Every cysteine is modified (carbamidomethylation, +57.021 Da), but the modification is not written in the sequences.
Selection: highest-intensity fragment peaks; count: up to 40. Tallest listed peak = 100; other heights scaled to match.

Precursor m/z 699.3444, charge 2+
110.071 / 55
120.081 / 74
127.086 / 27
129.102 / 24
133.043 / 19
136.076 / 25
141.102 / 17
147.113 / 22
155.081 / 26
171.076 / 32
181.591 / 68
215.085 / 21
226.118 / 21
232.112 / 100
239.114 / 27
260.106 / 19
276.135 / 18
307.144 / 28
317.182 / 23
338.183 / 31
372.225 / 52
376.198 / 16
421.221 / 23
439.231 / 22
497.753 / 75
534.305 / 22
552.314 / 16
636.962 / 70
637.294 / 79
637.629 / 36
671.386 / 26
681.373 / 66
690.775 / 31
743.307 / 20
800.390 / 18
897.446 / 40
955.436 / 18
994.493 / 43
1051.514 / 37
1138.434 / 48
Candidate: AGFAGPPGADGQPGAK
Est. probability: 0.90
Competing matches: none close
Molecular formula: C61H92N18O20
Monoisotopic mass: 1396.6735 Da
Mass error: +0.5 ppm
Bond coverage: 7 of 15
Observed mass: 1396.674 Da
Order not fixed by the main ion series: A1-F3, G8-Q12, P13-A15
Peak assignments:
110.071 / 55 <unassigned>
120.081 / 74 <immonium F>
127.086 / 27 <unassigned>
129.102 / 24 <y1-H2O>
133.043 / 19 <unassigned>
136.076 / 25 <unassigned>
141.102 / 17 <unassigned>
147.113 / 22 <y1>
155.081 / 26 <unassigned>
171.076 / 32 <unassigned>
181.591 / 68 <unassigned>
215.085 / 21 <unassigned>
226.118 / 21 <internal AGP>
232.112 / 100 <unassigned>
239.114 / 27 <unassigned>
260.106 / 19 <unassigned>
276.135 / 18 <b3>
307.144 / 28 <unassigned>
317.182 / 23 <unassigned>
338.183 / 31 <unassigned>
372.225 / 52 <y4>
376.198 / 16 <unassigned>
421.221 / 23 <unassigned>
439.231 / 22 <unassigned>
497.753 / 75 <y11^2>
534.305 / 22 <unassigned>
552.314 / 16 <unassigned>
636.962 / 70 <unassigned>
637.294 / 79 <unassigned>
637.629 / 36 <unassigned>
671.386 / 26 <unassigned>
681.373 / 66 <unassigned>
690.775 / 31 <unassigned>
743.307 / 20 <unassigned>
800.390 / 18 <y9>
897.446 / 40 <y10>
955.436 / 18 <unassigned>
994.493 / 43 <y11>
1051.514 / 37 <y12>
1138.434 / 48 <unassigned>

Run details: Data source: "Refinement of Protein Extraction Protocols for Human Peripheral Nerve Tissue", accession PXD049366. Species sampled: Homo sapiens. Recorded for this sample: material: sural nerve tissue, fresh frozen; extract: 8 M urea, Bioruptor sonication. Proteins were digested with trypsin. Fragmentation by HCD; spectra measured on Orbitrap Eclipse.